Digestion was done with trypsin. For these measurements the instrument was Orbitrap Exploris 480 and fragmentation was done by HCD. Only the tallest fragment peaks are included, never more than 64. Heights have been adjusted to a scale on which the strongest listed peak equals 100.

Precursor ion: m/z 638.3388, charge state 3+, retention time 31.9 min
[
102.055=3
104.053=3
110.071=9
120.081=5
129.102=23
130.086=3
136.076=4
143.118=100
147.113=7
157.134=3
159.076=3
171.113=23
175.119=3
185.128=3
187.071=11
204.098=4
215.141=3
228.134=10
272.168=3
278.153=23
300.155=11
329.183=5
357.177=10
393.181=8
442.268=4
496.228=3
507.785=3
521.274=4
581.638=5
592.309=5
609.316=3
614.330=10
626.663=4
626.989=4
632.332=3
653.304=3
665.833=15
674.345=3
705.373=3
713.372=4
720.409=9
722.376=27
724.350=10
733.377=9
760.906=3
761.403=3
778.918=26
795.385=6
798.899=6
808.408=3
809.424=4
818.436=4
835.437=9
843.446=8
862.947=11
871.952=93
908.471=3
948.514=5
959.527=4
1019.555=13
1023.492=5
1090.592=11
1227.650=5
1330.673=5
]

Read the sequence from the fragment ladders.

The neutral mass is 1911.995 Da for the 3+ precursor at m/z 638.3388.

Stepping through the y ions from the C-terminus, beginning from water plus a proton (19.018):
y1 147.113: +128.095 = K
y2 278.153: +131.040 = M
y3 393.181: +115.028 = D
y4 521.274: +128.093 = K
y5 592.309: +71.035 = A
y6 720.409: +128.100 = K
y7 835.437: +115.028 = D
y8 948.514: +113.077 = L/I
y9 1019.555: +71.041 = A
y10 1090.592: +71.037 = A
y11 1227.650: +137.058 = H
y12 1330.673: +103.023 = C
Going from the last y ion to the whole peptide (MH+): 582.33 = a stretch of undetermined residues

The b-ion series, read from the N-terminus, with a start of 1.007 (one proton):
b2 171.113: +170.106 = perhaps A + V, or G + L/I (order unknown)
b3 228.134: +57.021 = G
b4 357.177: +129.043 = E

b 357.177 plus y 1330.673 differs from the neutral mass plus two protons by 226.16 = perhaps L/I + L/I

Reading, N- to C-terminus: [170.106 Da]GE[226.16 Da]CHAALDKAKDMK (unresolved stretches are given as masses). Read L as L or I.

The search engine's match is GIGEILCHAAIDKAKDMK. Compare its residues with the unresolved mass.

- GI: calculated 170.106, observed 170.106
- IL: calculated 226.168, observed 226.16
The whole peptide comes to 1911.991 Da, against 1911.995 measured.

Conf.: confident
Annotation: 143.118 [a2] | 871.952 [y16++] | 722.376 [y13++] | 778.918 [y14++] | 129.102 [y1-H2O] | 171.113 [b2] | 278.153 [y2] | 665.833 [y12++] | 1019.555 [y9] | 862.947 [y16-H2O++] | 300.155 [int IGE] | 187.071 [int GE] | 1090.592 [y10] | 614.330 [y11++] | 357.177 [b4] | 228.134 [b3] | 835.437 [y7] | 110.071 [imm H] | 720.409 [y6] | 393.181 [y3] | 843.446 [y15++] | 147.113 [y1] | 1330.673 [y12] | 948.514 [y8] | 592.309 [y5] | 1227.650 [y11] | 581.638 [y16+++] | 329.183 [a4] | 818.436 [b16++] | 521.274 [y4] | 713.372 [y13-H2O++] | 809.424 [b16-H2O++] | 102.055 [imm E] | 130.086 [y1-NH3] | 185.128 [int AI] | 157.134 [int AI-CO] | 104.053 [imm M] | 632.332 [parent-H2O+++] | 159.076 [int GE-CO]